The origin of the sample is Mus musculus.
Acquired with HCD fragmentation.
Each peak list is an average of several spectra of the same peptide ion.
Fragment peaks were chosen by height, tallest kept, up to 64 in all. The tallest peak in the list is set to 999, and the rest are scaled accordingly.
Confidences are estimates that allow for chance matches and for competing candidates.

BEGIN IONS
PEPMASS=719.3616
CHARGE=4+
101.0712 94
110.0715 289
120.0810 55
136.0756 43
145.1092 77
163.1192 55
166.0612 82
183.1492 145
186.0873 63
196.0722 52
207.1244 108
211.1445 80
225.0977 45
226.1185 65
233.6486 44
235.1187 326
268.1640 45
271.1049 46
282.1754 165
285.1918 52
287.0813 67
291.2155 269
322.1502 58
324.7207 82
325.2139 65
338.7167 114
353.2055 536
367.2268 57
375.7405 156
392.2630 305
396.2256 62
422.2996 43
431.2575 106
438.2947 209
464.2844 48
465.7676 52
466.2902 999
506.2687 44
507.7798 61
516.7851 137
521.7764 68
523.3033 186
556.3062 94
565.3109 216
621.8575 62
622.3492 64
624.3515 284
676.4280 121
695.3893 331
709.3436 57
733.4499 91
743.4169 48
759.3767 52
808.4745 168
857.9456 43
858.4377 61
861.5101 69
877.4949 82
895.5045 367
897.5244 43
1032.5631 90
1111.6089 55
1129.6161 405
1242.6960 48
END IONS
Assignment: [iTRAQ4plex]-AHLPLGQS[Phospho]NSC[Carbamidomethyl]GSVLPHSLATMTK[iTRAQ4plex] - leaning / [iTRAQ4plex]-AHLPLGQSNS[Phospho]C[Carbamidomethyl]GSVLPHSLATMTK[iTRAQ4plex] - doubtful / [iTRAQ4plex]-AHLPLGQSNSC[Carbamidomethyl]GS[Phospho]VLPHSLATMTK[iTRAQ4plex] - doubtful
These differ only in where the modification sits.
Taxon: Mus musculus
Ions assigned (top candidate):
101.07  imm. Q
110.07  imm. H
145.11  tag ion
183.15  internal LP-28
186.09  internal GQ
207.12  internal PH-28
211.14  internal LP
225.10  internal HS
233.65  b3^2
235.12  internal PH
268.16  internal PLG
282.18  b4^2
291.22  y1
322.15  internal PHS
325.21  a2
338.72  b5^2
353.21  b2
367.23  b6^2
392.26  y2
396.23  y6-17^2
431.26  b7^2
438.29  a3
465.77  b8-98^2
466.29  b3
506.27  internal PHSLA
507.78  y8-18^2
516.79  y8^2
523.30  y3
556.31  y9-18^2
565.31  y9^2
621.86  y10^2
622.35  y10^2 M+1
624.35  y4
676.43  b5
695.39  y5
733.45  b6
743.42  y13^2
808.47  y6
857.95  y15-18^2
858.44  y15-17^2
861.51  b7
877.49  y7-18
895.50  y7
1032.56  y8
1111.61  y9-18
1129.62  y9
1242.70  y10